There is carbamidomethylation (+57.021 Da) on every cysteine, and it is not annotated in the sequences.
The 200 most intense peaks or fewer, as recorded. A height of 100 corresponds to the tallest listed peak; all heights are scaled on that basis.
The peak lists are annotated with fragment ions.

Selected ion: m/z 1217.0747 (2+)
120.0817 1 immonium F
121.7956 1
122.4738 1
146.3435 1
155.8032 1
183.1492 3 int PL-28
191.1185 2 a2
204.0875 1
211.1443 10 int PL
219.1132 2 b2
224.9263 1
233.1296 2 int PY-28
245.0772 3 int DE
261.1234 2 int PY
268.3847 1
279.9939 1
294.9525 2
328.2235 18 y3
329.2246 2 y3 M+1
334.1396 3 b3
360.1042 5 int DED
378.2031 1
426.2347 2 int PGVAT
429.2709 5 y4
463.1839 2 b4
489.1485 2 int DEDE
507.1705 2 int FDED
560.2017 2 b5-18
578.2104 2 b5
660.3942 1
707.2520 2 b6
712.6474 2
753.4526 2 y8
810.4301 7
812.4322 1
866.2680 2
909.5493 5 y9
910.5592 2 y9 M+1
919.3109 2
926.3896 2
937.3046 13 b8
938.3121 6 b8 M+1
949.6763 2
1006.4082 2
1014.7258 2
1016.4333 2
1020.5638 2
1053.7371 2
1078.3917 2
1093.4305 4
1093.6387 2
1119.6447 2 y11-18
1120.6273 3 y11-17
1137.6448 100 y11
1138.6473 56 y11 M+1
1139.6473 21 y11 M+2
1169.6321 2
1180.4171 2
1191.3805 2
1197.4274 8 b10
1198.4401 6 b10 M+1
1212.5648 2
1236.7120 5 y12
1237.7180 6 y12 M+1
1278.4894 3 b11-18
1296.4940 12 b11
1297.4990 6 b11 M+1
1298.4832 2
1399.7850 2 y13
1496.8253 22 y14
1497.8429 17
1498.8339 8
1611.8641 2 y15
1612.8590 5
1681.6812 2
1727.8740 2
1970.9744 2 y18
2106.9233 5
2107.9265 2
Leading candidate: AFDEDEDDPYVPMRPGVATPLV (confident, 99%)
Calculated monoisotopic mass: 2432.1206 Da; Share of listed intensity explained: 78%; From protein: Insulin receptor substrate 4 (IRS4, O14654); Position in protein: 691-712; Species: Homo sapiens; Order not fixed by the main ion series: A1-F2, P12-M13, P15-A18, P20-V22

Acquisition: The sample derives from Homo sapiens. Dissociation method: HCD.